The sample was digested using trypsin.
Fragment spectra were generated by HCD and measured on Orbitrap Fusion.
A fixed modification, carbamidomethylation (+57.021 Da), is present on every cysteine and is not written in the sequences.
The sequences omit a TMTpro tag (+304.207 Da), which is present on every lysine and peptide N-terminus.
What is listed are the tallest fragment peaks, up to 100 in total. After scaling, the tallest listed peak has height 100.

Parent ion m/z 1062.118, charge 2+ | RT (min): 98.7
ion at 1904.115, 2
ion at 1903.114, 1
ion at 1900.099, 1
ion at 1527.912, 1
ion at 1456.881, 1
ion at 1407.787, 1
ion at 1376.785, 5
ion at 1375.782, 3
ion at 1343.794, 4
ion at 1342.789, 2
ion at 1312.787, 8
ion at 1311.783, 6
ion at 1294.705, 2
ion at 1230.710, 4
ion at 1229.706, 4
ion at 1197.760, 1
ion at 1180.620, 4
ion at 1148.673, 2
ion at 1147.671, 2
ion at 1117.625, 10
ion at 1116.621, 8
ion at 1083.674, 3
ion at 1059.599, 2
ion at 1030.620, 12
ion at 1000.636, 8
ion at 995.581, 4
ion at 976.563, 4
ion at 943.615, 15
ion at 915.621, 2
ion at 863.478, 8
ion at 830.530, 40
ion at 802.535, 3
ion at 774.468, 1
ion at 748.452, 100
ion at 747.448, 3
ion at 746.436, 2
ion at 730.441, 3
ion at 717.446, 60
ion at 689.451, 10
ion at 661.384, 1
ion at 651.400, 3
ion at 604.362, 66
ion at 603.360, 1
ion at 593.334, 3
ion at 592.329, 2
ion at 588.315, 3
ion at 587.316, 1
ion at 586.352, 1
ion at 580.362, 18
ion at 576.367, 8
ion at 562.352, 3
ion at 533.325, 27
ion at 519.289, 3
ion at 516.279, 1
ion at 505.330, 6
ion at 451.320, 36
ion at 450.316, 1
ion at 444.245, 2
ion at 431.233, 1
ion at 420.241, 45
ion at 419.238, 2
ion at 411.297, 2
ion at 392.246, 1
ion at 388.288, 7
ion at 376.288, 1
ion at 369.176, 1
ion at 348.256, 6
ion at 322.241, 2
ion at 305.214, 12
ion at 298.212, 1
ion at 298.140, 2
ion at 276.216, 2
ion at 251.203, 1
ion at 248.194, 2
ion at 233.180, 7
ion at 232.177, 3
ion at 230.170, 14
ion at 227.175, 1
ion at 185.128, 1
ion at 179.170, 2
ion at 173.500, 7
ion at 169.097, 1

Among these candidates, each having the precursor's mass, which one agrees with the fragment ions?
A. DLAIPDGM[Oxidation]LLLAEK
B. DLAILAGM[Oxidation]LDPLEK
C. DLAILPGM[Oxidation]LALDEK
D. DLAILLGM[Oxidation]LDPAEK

D, which is DLAILLGM[Oxidation]LDPAEK.

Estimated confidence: 0.99
Assignments: y(1) (451.32); y(2) (580.36); y(3) (651.40); y(4) (748.45); y(5) (863.48); y(6) (976.56); y(8) (1180.62); b(1) (420.24); b(2) (533.33); b(3) (604.36); b(4) (717.45); b(5) (830.53); b(6) (943.62); b(7) (1000.64); b(8) (1147.67); b(10) (1375.78); y(2)-H2O (562.35); y(4)-H2O (730.44); y(7)-CH4SO (1059.60); y(8)-CH4SO (1116.62); y(9)-CH4SO (1229.71); y(10)-CH4SO (1342.79); b(3)-H2O (586.35); b(8)-CH4SO (1083.67); b(10)-CH4SO (1311.78); a(1) (392.25); a(2) (505.33); a(3) (576.37); a(4) (689.45); a(5) (802.54); a(6) (915.62); internal-PA (169.10); internal-LA (185.13); internal-IL (227.18); internal-PAE (298.14); internal-LAI (298.21); internal-LAIL (411.30); internal-LLGM[Oxidation] (431.23); whole tag (305.21); y(8)-CH4SO isotope (1117.63); b(8) isotope (1148.67); y(9)-CH4SO isotope (1230.71); b(10)-CH4SO isotope (1312.79); y(10)-CH4SO isotope (1343.79)